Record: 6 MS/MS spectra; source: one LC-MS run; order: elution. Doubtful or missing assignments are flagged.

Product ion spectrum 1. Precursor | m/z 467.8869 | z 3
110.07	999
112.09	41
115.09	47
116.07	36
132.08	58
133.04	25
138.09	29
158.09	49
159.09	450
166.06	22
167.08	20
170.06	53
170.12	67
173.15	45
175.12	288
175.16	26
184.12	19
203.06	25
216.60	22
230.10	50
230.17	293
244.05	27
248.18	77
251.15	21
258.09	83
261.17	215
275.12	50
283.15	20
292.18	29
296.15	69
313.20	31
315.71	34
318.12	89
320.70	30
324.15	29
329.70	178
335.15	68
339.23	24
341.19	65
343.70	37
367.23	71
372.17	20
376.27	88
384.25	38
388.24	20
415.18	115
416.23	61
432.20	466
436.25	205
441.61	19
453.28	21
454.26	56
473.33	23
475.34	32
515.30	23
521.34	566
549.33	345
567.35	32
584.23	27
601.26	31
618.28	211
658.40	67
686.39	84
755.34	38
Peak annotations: y1 +R at 175.12; y2 +C[+57.0215] at 335.15; y3 +P at 432.20; y3++ at 216.60; y4 +W at 618.28; y5 +H at 755.34; b1 +[+229.1629]-H at 367.23; b1++ at 184.12; y1-NH3 at 158.09; y2-NH3 at 318.12; y3-NH3 at 415.18; y4-NH3 at 601.26; b2-H3PO4 at 436.25; b3-H3PO4 at 549.33; b4-H3PO4 at 686.39; b4-H3PO4++ at 343.70; a1 at 339.23; internal-PC[+57.0215]-CO at 230.10; internal-IH at 251.15; internal-PC[+57.0215] at 258.09; internal-HW-CO at 296.15; internal-HW at 324.15; immonium H at 110.07; immonium R-NH3 at 112.09; immonium C(cam) at 133.04; immonium W at 159.09; tag ion at 230.17
Candidate sequences:
1) [+229.1629]-HS[+79.9663]IHWPC[+57.0215]R: 0.99
Elemental formula: C56[13C]4H90N18[15N]O16PS
Order not shown by the fragments: S2-I3

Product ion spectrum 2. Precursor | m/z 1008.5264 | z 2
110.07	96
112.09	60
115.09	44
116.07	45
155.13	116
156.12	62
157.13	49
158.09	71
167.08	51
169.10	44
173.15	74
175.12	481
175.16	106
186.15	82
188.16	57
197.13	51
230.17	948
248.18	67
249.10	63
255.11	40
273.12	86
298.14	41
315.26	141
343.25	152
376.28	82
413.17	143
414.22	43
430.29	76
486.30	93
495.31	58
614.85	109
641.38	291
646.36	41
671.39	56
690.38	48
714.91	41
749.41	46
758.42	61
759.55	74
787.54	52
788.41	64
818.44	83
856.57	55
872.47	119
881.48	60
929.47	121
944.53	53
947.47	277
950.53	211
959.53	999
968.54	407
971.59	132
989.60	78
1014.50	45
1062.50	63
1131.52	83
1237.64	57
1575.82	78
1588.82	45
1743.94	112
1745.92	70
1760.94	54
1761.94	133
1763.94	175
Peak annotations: y1 +R at 175.12; y6 at 690.38; y7 +Q at 818.44; y8 +E at 947.47; y9 +D at 1062.50; b1 +[+229.1629]-L at 343.25; b2 +S at 430.29; b3 +K[+229.1629] at 787.54; y1-NH3 at 158.09; y2-NH3 at 273.12; y8-H2O at 929.47; y10-H3PO4 at 1131.52; y12-H3PO4 at 1575.82; y12-H3PO4++ at 788.41; b4-H3PO4 at 856.57; b5-H3PO4 at 971.59; b7-H3PO4++ at 614.85; b8-H3PO4++ at 671.39; b9-H3PO4++ at 714.91; b10-H3PO4++ at 758.42; b12-H3PO4 at 1743.94; b12-H3PO4++ at 872.47; a1 at 315.26; a3 at 759.55; precursor-H3PO4++ at 959.53; immonium R-NH3 at 112.09; tag ion at 230.17
Candidate sequences:
1) [+229.1629]-LSK[+229.1629]S[+79.9663]DEQLSSLDR: 0.99
Elemental formula: C76[13C]8H145N20[15N]2O32P
Order not shown by the fragments: L8-D12

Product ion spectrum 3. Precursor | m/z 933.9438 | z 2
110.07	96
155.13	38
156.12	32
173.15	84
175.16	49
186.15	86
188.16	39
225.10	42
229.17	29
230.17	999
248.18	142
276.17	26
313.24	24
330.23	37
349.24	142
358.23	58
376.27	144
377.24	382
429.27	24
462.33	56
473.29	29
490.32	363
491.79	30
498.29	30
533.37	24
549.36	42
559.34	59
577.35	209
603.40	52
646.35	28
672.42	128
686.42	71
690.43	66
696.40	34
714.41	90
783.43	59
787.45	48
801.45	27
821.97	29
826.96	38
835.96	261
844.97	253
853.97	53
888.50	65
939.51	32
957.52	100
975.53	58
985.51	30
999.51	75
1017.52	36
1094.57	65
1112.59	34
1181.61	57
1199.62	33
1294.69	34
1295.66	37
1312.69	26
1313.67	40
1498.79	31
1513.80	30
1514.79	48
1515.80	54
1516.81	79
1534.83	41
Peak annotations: y1 +K[+229.1629] at 376.27; y3 +LN at 603.40; b1 +[+229.1629]-F at 377.24; b2 +L at 490.32; b3 +S at 577.35; b4 +H at 714.41; y2-NH3 at 473.29; y4-H3PO4 at 672.42; y5-H3PO4 at 787.45; y6-H3PO4 at 888.50; b3-H2O at 559.34; b4-H2O at 696.40; b5-H3PO4 at 783.43; b7-H3PO4 at 999.51; a1 at 349.24; a2 at 462.33; a3 at 549.36; a4 at 686.42; immonium H at 110.07; tag ion at 230.17
Candidate sequences:
1) [+229.1629]-FLSHS[+79.9663]TDS[+79.9663]LNK[+229.1629]: 0.55
2) [+229.1629]-FLS[+79.9663]HSTDS[+79.9663]LNK[+229.1629]: 0.35
3) [+229.1629]-FLSHST[+79.9663]DS[+79.9663]LNK[+229.1629]: 0.05
Positional isomers that this scan does not fully resolve.

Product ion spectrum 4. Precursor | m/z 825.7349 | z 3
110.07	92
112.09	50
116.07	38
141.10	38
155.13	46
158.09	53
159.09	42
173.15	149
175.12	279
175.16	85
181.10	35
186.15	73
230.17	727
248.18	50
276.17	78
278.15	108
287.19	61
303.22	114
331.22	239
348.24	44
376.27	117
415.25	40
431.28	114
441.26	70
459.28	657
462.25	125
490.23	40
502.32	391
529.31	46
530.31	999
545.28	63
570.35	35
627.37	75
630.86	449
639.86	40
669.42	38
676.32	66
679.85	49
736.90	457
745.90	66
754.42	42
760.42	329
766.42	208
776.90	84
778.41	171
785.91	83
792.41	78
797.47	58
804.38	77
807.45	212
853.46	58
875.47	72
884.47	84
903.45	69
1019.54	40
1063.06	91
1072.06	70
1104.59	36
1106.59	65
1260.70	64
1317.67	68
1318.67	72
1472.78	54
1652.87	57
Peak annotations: y1 +R at 175.12; y2 +T at 276.17; y3 +W at 462.25; b1 +[+229.1629]-T at 331.22; b2 +Q at 459.28; b3 +A at 530.31; b4 +P at 627.37; y1-NH3 at 158.09; y4-H3PO4 at 545.28; y5-H3PO4 at 676.32; y6-H3PO4 at 804.38; y7-H3PO4 at 903.45; y8-H3PO4 at 1260.70; y8-H3PO4++ at 630.86; y10-H3PO4 at 1472.78; y10-H3PO4++ at 736.90; b2-H2O at 441.26; b6-H3PO4 at 807.45; b8-H3PO4 at 1019.54; b10-H2O++ at 778.41; a1 at 303.22; a2 at 431.28; a3 at 502.32; internal-PDK[+229.1629] at 570.35; internal-PDK[+229.1629]V at 669.42; internal-PDK[+229.1629]VQ at 797.47; immonium R-NH3 at 112.09; immonium W at 159.09; tag ion at 230.17
Candidate sequences:
1) [+229.1629]-TQAPPT[+79.9663]PDK[+229.1629]VQMT[+79.9663]WTR: 0.99
Elemental formula: C97[13C]8H171N25[15N]2O35P2S
Order not shown by the fragments: P5-T13

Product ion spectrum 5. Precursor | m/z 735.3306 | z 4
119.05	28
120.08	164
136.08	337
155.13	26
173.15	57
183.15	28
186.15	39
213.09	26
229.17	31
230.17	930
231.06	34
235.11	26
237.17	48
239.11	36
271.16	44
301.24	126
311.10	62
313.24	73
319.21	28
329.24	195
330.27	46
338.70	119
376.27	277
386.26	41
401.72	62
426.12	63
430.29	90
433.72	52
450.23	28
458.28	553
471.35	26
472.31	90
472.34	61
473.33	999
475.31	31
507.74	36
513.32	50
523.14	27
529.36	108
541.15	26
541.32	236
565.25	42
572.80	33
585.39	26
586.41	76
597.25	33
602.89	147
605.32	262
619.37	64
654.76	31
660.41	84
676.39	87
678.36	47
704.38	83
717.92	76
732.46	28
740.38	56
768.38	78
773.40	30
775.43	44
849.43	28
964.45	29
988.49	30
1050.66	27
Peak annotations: y1 +K[+229.1629] at 376.27; y2 +P at 473.33; y2++ at 237.17; y3 +L at 586.41; y4++ +K[+229.1629] at 472.34; y5++ +N at 529.36; y6++ +F at 602.89; y7++ +D at 660.41; y8++ +D at 717.92; y9++ +D at 775.43; b1 +[+229.1629]-V at 329.24; b2 +E at 458.28; b3 +M[+15.9949] at 605.32; b4 +Y at 768.38; b3-CH4SO at 541.32; b4-CH4SO at 704.38; a1 at 301.24; a2 at 430.29; a4 at 740.38; internal-DD at 231.06; internal-K[+229.1629]L at 471.35; internal-NK[+229.1629] at 472.31; internal-NK[+229.1629]L at 585.39; internal-FNK[+229.1629] at 619.37; internal-FNK[+229.1629]L at 732.46; immonium F at 120.08; immonium Y at 136.08; tag ion at 230.17
Candidate sequences:
1) [+229.1629]-VEM[+15.9949]YS[+79.9663]GS[+79.9663]DDDDDFNK[+229.1629]LPK[+229.1629]: 0.95
Elemental formula: C112[13C]12H193N24[15N]3O48P2S
Order not shown by the fragments: S5-D9

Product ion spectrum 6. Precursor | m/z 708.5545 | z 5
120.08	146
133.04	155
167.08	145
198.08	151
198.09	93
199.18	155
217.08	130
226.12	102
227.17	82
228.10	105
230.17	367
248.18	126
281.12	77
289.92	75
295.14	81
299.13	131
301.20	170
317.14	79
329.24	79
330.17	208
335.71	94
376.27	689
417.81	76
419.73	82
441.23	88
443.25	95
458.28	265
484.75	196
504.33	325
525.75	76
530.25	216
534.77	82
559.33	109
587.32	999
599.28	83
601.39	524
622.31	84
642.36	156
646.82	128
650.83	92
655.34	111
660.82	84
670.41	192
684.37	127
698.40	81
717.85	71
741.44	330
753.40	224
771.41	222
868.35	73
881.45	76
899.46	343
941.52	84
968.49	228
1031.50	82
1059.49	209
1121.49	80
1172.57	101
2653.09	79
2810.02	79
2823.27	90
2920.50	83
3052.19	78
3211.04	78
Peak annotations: y1 +K[+229.1629] at 376.27; y2 +Q at 504.33; y3 +P at 601.39; y3++ at 301.20; b1 +[+229.1629]-V at 329.24; b2 +E at 458.28; b3 +E at 587.32; b4 +P at 684.37; b5 +S at 771.41; b6 +Q at 899.46; b7 +C[+57.0215] at 1059.49; b8 +L at 1172.57; y4-H3PO4 at 670.41; y4-H3PO4++ at 335.71; y5-H3PO4 at 741.44; b5-H2O at 753.40; b6-H2O at 881.45; a3 at 559.33; a7 at 1031.50; internal-LI-CO at 199.18; internal-SE at 217.08; internal-PQ at 226.12; internal-LI at 227.17; internal-ASGT at 317.14; internal-ISE at 330.17; internal-ISEL at 443.25; immonium C(cam) at 133.04; tag ion at 230.17
Candidate sequences:
1) [+229.1629]-VEEPSQC[+57.0215]LASGTAISELIIEDNNAS[+79.9663]PQK[+229.1629]: 0.99
Elemental formula: C141[13C]8H247N36[15N]2O56PS
Order not shown by the fragments: A9-S25

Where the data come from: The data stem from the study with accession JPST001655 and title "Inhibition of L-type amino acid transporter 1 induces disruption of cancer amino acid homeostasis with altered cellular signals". Species sampled: Homo sapiens. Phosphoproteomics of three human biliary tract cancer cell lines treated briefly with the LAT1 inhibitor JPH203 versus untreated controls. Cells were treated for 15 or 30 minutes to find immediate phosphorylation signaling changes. Experimental condition: material: biliary tract cancer cells; strain: KKU-100; time: 15 min; extract: Fe(III)-IMAC phosphopeptide enrichment. The digesting enzyme was trypsin. Measured on Q Exactive.